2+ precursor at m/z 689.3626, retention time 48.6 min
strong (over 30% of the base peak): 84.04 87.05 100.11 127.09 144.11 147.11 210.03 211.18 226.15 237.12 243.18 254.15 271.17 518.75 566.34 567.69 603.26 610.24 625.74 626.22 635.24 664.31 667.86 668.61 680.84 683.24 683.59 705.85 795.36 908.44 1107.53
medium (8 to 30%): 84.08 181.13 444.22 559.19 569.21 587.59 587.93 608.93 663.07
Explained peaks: y1 (147.11) | y6 (664.31) | y7 (795.36) | y8 (908.44) | y9++ (518.75) | y10 (1107.53) | b2 (271.17) | b2-NH3 (254.15) | b5-NH3 (566.34) | a1 (144.11) | a2 (243.18) | prec-NH3++ (680.84) | int AQLM (444.22)
Candidate: K[Carbamyl]VAQLMLDSDSK, probability 90%
Modifications: carbamylation on K1; Chemical formula: C57H100N16O21S; Precursor neutral mass: 1376.711 Da; Order taken from the database: K1-V2, L7-S11

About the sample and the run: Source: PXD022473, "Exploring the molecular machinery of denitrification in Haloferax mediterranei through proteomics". Sample: Haloferax mediterranei ATCC 33500. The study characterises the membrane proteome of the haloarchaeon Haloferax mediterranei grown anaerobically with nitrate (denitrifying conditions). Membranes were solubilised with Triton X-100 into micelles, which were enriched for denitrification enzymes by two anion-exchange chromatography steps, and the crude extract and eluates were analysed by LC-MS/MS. Enzyme used for proteolysis: trypsin. Acquired with CID fragmentation.